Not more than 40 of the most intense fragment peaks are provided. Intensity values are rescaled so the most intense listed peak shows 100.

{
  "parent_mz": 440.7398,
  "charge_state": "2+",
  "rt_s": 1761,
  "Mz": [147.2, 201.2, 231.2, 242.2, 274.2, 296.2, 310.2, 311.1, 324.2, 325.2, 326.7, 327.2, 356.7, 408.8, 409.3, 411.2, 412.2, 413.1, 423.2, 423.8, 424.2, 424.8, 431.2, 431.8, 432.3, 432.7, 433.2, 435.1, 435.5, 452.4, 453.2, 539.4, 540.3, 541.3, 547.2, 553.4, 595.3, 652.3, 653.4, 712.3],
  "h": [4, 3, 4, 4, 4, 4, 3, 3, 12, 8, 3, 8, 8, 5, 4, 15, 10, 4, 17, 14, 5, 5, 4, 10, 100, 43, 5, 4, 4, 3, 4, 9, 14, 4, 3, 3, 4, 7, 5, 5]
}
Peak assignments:
147.2,y1
310.2,y2
411.2,y3
539.4,y4
652.3,y5
327.2,y5^2
324.2,b3-H2O
452.4,b4-H2O
453.2,b4-NH3
553.4,b5-H2O
201.2,a2
431.8,p-H2O^2
Hits:
- EVIQTYK (confidence 99%)
Mods: none
Elemental formula: C40H65N9O13
Calculated monoisotopic mass: 879.4702 Da
Precursor mass error: -5.8 ppm
Intensity explained: 22%
Bonds covered: 5 of 6
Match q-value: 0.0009
Protein match: Metalloendopeptidase (AB1Y20_018467, A0AB34JNE4)
Protein positions: 217-223
Observed mass: 879.465 Da

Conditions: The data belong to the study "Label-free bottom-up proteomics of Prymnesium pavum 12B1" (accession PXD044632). Sample organism: Prymnesium parvum. The sample: strain: 12B1; material: lyophilized cell pellet; extract: tryptic peptides (urea/SDS lysate). Proteins were digested with trypsin. MS instrument: Orbitrap Fusion | fragmentation: CID. Fragments were measured at unit resolution, so match them within 0.5 m/z.